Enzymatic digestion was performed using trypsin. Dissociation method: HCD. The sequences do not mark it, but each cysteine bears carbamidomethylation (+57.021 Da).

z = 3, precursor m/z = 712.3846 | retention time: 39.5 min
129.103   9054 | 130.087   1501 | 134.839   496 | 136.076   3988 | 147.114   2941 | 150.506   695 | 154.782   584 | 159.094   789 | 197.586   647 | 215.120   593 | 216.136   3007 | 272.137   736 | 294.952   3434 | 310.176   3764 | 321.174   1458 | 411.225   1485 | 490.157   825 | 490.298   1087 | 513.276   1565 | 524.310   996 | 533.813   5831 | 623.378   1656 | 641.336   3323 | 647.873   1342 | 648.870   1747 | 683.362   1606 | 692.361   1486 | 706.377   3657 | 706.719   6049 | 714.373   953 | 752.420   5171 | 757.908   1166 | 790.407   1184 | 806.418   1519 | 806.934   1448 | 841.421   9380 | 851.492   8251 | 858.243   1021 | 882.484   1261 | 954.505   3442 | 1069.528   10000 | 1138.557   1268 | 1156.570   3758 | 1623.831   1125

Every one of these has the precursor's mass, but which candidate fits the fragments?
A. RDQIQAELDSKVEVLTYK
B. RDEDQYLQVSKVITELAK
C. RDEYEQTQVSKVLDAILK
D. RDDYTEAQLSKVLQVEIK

Choose A, RDQIQAELDSKVEVLTYK.

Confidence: secure, 99%
Assigned peaks:
129.10	y1-H2O+
130.09	y1-NH3+
136.08	immonium Y
147.11	y1+
216.14	internal SK
272.14	b2+
310.18	y2+
321.17	b5++
411.23	y3+
490.30	y8++
513.28	b4+
524.31	y4+
533.81	y9++
623.38	y5+
641.34	b5+
647.87	y11++
683.36	b12-H2O++
692.36	b12++
706.38	p-H2O+++
706.72	p-NH3+++
752.42	y6+
806.42	b14++
841.42	b7+
851.49	y7+
954.51	b8+
1069.53	b9+
1138.56	b10-H2O+
1156.57	b10+